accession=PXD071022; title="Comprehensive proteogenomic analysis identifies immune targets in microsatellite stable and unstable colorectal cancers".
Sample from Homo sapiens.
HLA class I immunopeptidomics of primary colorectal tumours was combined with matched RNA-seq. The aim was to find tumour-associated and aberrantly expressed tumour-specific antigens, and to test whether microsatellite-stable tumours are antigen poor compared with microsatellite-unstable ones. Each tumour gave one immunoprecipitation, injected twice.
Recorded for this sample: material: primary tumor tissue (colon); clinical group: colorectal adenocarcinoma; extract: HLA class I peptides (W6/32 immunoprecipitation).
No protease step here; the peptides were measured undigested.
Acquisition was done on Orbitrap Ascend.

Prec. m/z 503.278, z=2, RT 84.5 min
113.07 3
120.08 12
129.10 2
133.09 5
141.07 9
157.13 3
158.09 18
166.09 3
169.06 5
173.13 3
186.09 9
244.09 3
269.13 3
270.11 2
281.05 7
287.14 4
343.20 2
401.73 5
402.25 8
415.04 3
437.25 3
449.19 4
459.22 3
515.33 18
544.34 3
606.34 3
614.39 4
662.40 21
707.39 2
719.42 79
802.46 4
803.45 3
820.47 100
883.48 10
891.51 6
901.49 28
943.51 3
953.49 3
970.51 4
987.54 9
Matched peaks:
y3 +RNL 402.25
y4 +L 515.33
y5 +F 662.40
y6 +G 719.42
y7 +T 820.47
y8 +A 891.51
b2 +NA 186.09
b3 +T 287.14
y7-H2O 802.46
y7-NH3 803.45
y7-H2O++ 401.73
y8-H2O++ 437.25
b2-NH3 169.06
b3-H2O 269.13
b3-NH3 270.11
a2 158.09
F immonium 120.08
Possible peptides:
1. NATGFLRNL (confidence 99%)
Modified residues: none; Formula: C44H72N14O13; Calculated monoisotopic mass: 1004.5403 Da; Backbone bonds with an ion: 6 of 8; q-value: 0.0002; Protein: Plakophilin-3 (PKP3, Q9Y446); Species: Homo sapiens